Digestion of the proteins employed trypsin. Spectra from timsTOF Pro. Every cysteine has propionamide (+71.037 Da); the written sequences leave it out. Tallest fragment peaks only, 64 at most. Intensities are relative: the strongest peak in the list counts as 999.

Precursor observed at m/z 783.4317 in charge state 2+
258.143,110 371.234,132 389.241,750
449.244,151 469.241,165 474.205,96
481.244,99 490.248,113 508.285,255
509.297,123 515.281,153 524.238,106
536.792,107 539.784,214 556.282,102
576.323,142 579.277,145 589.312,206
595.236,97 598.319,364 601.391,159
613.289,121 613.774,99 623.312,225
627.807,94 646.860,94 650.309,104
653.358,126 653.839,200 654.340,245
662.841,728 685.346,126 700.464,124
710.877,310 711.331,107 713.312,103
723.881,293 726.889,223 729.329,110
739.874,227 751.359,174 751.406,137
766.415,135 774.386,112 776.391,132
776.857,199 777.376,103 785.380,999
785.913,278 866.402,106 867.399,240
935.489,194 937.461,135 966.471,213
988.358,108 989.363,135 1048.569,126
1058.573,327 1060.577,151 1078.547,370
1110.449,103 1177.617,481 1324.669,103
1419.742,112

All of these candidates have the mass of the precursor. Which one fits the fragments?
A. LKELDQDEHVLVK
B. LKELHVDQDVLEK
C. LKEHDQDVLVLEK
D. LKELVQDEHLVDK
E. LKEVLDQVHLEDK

Choice C, LKEHDQDVLVLEK. For the b and y ions, the match counts are 6 for A, 11 for B, 17 for C, 6 for D and 6 for E.

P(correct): 0.99
Ion assignments:
y3 389.241
y5 601.391
y6 700.464
y9 1058.573
y10++ 598.319
y11 1324.669
y11++ 662.841
y12++ 726.889
b3 371.234
b4 508.285
b5 623.312
b7 866.402
b9 1078.547
b9++ 539.784
b10 1177.617
b10++ 589.312
b12 1419.742
y2-H2O 258.143
y11-H2O++ 653.839
y11-H2O++ isotope 654.340